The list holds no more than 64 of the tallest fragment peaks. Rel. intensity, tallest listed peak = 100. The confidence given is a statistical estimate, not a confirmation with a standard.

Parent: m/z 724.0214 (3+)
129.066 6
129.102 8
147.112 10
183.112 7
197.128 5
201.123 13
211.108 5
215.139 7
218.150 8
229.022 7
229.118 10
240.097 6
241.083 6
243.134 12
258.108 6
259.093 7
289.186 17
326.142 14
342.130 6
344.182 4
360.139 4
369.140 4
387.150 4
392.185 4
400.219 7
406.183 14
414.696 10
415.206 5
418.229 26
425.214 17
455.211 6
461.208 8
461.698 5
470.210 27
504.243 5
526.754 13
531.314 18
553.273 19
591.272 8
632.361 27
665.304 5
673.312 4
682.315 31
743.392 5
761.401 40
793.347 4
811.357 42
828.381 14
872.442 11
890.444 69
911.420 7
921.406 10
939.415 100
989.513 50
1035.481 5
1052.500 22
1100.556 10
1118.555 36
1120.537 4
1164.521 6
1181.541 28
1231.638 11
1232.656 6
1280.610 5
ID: TSHVQEEQIEVEETIEAAK
Match confidence: secure
Mods: none
Molecular formula: C91H148N24O37
Precursor error: -0.6 ppm
Bonds covered: 16 of 18
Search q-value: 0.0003
Species: Homo sapiens
Residues the ladder does not order: T1-H3
Peak labels:
129.066 6 none
129.102 8 y1-H2O
147.112 10 y1
183.112 7 none
197.128 5 internal TI-H2O
201.123 13 y2-NH3
211.108 5 internal EV-H2O
215.139 7 internal TI
218.150 8 y2
229.022 7 none
229.118 10 internal EV
240.097 6 internal QE-H2O
241.083 6 internal EE-H2O
243.134 12 internal IE
258.108 6 internal QE
259.093 7 internal EE
289.186 17 y3
326.142 14 b3
342.130 6 internal EET-H2O
344.182 4 internal ETI
360.139 4 internal EET
369.140 4 internal QEE-H2O
387.150 4 internal QEE
392.185 4 none
400.219 7 y4-H2O
406.183 14 b7²⁺
414.696 10 none
415.206 5 none
418.229 26 y4
425.214 17 b4
455.211 6 none
461.208 8 b8-H2O²⁺
461.698 5 b8-NH3²⁺
470.210 27 b8²⁺
504.243 5 none
526.754 13 b9²⁺
531.314 18 y5
553.273 19 b5
591.272 8 b10²⁺
632.361 27 y6
665.304 5 none
673.312 4 none
682.315 31 b6
743.392 5 y7-H2O
761.401 40 y7
793.347 4 b7-H2O
811.357 42 b7
828.381 14 none
872.442 11 y8-H2O
890.444 69 y8
911.420 7 a8
921.406 10 b8-H2O
939.415 100 b8
989.513 50 y9
1035.481 5 b9-NH3
1052.500 22 b9
1100.556 10 none
1118.555 36 y10
1120.537 4 none
1164.521 6 b10-NH3
1181.541 28 b10
1231.638 11 y11
1232.656 6 none
1280.610 5 b11

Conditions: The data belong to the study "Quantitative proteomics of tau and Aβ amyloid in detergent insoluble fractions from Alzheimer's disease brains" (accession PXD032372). The origin of the sample is Homo sapiens. Sarkosyl-insoluble pellets from frontal cortex of Alzheimer's disease brains were analysed by quantitative proteomics to measure amyloid-beta and tau peptides and their modifications. All runs are from AD brains; there is no control group. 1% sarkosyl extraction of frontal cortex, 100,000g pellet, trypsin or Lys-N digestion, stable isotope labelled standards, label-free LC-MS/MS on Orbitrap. Recorded for this sample: material: frontal cortex; clinical group: Alzheimer's disease. For digestion, trypsin was used. Fragmentation was carried out by HCD, with Orbitrap Eclipse as the instrument.